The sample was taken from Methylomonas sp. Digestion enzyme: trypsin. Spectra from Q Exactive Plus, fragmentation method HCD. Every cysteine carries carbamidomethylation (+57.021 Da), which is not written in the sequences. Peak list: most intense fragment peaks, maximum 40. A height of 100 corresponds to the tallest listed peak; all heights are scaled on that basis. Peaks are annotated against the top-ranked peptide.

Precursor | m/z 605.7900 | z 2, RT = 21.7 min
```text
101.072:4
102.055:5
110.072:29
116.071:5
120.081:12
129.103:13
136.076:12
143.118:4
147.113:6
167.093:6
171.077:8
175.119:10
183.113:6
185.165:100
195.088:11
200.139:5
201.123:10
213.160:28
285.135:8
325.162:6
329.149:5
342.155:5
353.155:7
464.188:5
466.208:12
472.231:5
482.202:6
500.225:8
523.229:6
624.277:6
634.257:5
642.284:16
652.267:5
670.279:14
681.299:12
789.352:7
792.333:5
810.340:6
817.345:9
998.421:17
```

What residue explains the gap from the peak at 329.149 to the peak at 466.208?
Between the peaks lies a gap of 137.059, matching histidine (H), for which the residue mass is 137.059.

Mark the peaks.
{"a2": 185.165, "H immonium": 110.072, "b2": 213.160, "y9": 998.421, "F immonium": 120.081, "Y immonium": 136.076, "y3": 466.208, "y6": 681.299, "internal GH": 195.088, "internal HF": 285.135, "internal GTGH": 353.155, "internal GH-CO": 167.093, "y7": 810.340, "y5": 624.277, "y4": 523.229, "y2": 329.149, "E immonium": 102.055, "internal GHF": 342.155, "y7-H2O": 792.333}

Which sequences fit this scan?
LVSTEGTGHFY 99%

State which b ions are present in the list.
b2.

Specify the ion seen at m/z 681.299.
m/z 681.299 is labelled y6, which refers to the last 6 residues (GTGHFY), charge 1+.

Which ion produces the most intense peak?
m/z 185.165 is identified as a2, representing the first 2 residues (LV), charge 1+, minus CO.

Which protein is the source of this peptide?
Large ribosomal subunit protein bL33 (rpmG, A0A177NXW7, Methylomonas koyamae), residues 7 to 17.